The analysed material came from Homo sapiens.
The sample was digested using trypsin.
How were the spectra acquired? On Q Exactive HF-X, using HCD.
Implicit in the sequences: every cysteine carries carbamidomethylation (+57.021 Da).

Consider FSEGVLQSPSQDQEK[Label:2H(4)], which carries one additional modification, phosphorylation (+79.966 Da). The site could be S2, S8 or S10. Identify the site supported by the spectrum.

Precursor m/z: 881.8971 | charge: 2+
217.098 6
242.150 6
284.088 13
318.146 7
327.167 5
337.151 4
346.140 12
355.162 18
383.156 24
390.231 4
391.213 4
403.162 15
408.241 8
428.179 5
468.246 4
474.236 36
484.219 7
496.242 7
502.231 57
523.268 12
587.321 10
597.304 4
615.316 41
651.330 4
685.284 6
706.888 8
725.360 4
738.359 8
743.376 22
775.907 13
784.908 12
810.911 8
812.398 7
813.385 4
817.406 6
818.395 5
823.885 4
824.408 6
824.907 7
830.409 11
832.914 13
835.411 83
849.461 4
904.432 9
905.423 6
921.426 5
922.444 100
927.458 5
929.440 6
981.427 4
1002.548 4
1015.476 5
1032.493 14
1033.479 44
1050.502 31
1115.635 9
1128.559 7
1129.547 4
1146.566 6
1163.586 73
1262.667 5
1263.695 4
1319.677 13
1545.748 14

ion(s): y8 at 922.444, y9 at 1050.502 and y10 at 1163.586 | fits: S2 | does not fit: S8. With the modification on S2 there is a fit to y7 at 835.411, y8 at 922.444 and y10 at 1163.586; with it on S10 there is not. Answer: S2 (FS[Phospho]EGVLQSPSQDQEK[Label:2H(4)]).

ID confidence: 99%
Peak identities:
mz,ion
217.10,b2-H3PO4
242.15,int LQ
346.14,b3-H3PO4
390.23,y3-H2O
391.21,y3-NH3
403.16,b4-H3PO4
408.24,y3
428.18,int PSQD
502.23,b5-H3PO4
523.27,y4
615.32,b6-H3PO4
651.33,y5
685.28,int PSQDQE
738.36,y6
743.38,b7-H3PO4
817.41,y7-H2O
830.41,b8-H3PO4
832.91,prec-H3PO4^2
835.41,y7
904.43,y8-H2O
905.42,y8-NH3
922.44,y8
927.46,b9-H3PO4
1032.49,y9-H2O
1033.48,y9-NH3
1050.50,y9
1146.57,y10-NH3
1163.59,y10
1262.67,y11
1319.68,y12